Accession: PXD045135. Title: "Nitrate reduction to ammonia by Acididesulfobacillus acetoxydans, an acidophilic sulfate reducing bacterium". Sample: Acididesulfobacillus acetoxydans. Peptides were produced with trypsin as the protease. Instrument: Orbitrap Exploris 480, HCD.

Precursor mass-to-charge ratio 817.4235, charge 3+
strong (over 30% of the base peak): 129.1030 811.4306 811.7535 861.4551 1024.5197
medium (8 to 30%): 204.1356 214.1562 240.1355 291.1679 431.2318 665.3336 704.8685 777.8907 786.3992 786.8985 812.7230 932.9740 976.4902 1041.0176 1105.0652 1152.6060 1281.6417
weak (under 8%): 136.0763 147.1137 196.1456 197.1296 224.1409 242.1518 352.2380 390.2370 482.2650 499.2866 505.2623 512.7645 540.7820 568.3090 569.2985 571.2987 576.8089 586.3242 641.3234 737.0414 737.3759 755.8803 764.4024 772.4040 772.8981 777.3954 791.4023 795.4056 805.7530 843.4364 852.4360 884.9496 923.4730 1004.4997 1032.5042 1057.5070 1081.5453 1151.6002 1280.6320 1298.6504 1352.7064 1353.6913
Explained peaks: 129.10 [y1-H2O] | 136.08 [imm. Y] | 147.11 [y1] | 197.13 [internal PV] | 204.14 [y2] | 214.16 [a2] | 224.14 [b2-H2O] | 242.15 [b2] | 291.17 [y3] | 352.24 [b3-H2O] | 390.24 [y4] | 431.23 [y9^2] | 482.27 [b4-NH3] | 499.29 [b4] | 505.26 [b9-H2O^2] | 512.76 [y10^2] | 540.78 [b10-H2O^2] | 568.31 [b5-H2O] | 569.30 [b5-NH3] | 571.30 [internal PVGSMV] | 576.81 [y11^2] | 586.32 [b5] | 665.33 [y7] | 704.87 [b13-H2O^2] | 737.04 [y21^3] | 737.38 [y21^3 M+1] | 755.88 [y15^2] | 764.40 [y8] | 786.40 [b14-H2O^2] | 786.90 [b14-NH3^2] | 791.40 [y16^2] | 795.41 [b14^2] | 811.75 [prec-NH3^3] | 843.44 [y9-H2O] | 852.44 [b7-NH3] | 861.46 [y9] | 884.95 [b16-NH3^2] | 923.47 [b8-NH3] | 932.97 [y18^2] | 976.49 [y19^2] | 1024.52 [y10] | 1032.50 [y20-NH3^2] | 1041.02 [y20^2] | 1081.55 [b10-NH3] | 1105.07 [y21^2] | 1151.60 [b11-H2O] | 1152.61 [y11] | 1280.63 [b12-H2O] | 1298.65 [b12] | 1352.71 [y13]
Top hit: QLKESPWASAAEKYPVGSMVSGK [0.99]
Mods: none; Calculated mass: 2449.2311 Da; Taxon: Acididesulfobacillus acetoxydans; Stretches of unproven order: Q1-L2, P6-W7, S9-A10, A11-E12, G17-M19